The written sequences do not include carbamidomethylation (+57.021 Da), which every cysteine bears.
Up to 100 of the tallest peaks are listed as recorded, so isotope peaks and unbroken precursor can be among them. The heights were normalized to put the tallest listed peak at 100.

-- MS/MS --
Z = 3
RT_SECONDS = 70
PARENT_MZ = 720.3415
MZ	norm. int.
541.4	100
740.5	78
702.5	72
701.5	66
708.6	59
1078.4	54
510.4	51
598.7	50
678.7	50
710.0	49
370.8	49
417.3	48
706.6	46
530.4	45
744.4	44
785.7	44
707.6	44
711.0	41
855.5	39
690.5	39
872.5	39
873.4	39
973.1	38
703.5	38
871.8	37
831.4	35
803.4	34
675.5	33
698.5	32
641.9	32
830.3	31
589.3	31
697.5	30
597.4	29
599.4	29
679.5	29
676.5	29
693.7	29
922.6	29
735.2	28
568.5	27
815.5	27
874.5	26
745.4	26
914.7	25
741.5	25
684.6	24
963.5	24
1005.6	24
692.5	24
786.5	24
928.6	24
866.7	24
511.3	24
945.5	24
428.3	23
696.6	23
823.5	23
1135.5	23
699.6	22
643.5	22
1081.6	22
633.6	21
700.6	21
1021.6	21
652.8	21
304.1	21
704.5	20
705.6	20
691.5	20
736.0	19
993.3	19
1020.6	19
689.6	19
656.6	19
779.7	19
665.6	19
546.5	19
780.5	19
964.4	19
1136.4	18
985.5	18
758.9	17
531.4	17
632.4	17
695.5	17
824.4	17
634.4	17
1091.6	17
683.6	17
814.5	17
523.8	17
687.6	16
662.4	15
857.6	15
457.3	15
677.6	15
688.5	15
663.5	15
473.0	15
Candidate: DVTTGDTLCDPEN(+0.98)PIILER [high]
Mods: deamidation on N13
Molecular formula: C90H147N23O36S
Bonds covered: 13 of 18
Order not fixed by the main ion series: D1-V2, T4-D6, T7-L8, P11-E12
Peaks accounted for:
  541.4 y9(2+)
  740.5 y6
  701.5 b13-H2O(2+)
  1078.4 b10
  598.7 y10(2+)
  678.7 y11(2+)
  417.3 y3
  530.4 y4
  855.5 y7
  973.1 y17(2+)
  871.8 y15(2+) or b16(2+)
  803.4 b8
  589.3 b6
  922.6 y16(2+)
  815.5 b15(2+)
  741.5 y6 M+1
  963.5 b9
  928.6 b17(2+)
  643.5 y5
  1081.6 y9
  652.8 b12(2+)
  304.1 y2
  993.3 b18(2+)
  964.4 b9 M+1
  758.9 b14(2+)
  531.4 y4 M+1

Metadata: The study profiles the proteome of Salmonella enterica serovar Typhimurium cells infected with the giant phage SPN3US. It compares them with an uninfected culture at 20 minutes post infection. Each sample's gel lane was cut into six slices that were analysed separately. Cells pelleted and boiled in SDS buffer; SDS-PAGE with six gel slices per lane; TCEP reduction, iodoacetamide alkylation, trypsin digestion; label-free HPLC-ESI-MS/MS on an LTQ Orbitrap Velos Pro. Digest: trypsin. MS instrument: LTQ Orbitrap Velos. Fragment masses are of low resolution, good to about 0.5 m/z.